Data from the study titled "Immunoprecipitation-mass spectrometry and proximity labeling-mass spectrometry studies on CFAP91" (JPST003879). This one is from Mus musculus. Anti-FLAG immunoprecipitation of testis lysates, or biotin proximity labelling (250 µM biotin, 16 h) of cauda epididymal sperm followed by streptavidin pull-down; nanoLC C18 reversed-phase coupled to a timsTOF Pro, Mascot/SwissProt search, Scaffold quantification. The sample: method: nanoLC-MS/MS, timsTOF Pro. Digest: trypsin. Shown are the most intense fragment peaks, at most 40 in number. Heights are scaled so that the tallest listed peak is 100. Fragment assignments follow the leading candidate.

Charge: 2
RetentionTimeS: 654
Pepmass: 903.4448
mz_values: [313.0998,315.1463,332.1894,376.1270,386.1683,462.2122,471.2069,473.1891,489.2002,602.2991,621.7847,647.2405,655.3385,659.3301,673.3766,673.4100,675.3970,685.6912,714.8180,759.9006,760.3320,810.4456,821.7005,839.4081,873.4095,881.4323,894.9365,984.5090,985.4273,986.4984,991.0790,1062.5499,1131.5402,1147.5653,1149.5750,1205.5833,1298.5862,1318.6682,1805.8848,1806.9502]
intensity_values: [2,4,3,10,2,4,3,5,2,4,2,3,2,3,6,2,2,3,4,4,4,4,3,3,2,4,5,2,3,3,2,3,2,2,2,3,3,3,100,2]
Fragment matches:
332.19: y3
376.13: b3
471.21: b4-18
602.30: b5
659.33: b6
673.38: y6
810.45: y7
839.41: y15(2+)
894.94: precursor-17(2+)
984.51: y9
1147.57: y10
1805.88: precursor
Shortlist:
1. [Carbamidomethyl]-AC[Carbamidomethyl]SLLGYSSHDLIGQK, probability 0.90
Mods: carbamidomethylation on the N-terminus and carbamidomethylation on C2
Chemical formula: C77H124N22O26S
Cleavages seen: 8 of 15
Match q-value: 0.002
From protein: PAS domain-containing serine/threonine-protein kinase (Pask, Q8CEE6)
Position in protein: 149-164
Organism: Mus musculus